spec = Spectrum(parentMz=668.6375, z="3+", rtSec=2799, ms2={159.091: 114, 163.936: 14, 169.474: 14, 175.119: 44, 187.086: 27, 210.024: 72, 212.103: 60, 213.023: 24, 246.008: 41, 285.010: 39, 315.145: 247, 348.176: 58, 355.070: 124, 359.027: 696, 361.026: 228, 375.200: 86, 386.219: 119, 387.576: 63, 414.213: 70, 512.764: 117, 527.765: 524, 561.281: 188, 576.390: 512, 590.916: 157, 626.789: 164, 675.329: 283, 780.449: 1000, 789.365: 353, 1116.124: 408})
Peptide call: AGWVPNPSENYNNWAER
Probability: 0.90
Molecular formula: C89H122N26O28
Calculated mass: 2002.8922 Da
Stretches of unproven order: A1-W3, P5-Y11, A15-E16
Peak assignments: 175.12 y1, 375.20 y3, 561.28 y4, 675.33 y5, 789.37 y6, 315.15 b3, 414.21 b4, 386.22 a4, 159.09 immonium W

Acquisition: Protease: trypsin. Instrument for these spectra: Q Exactive.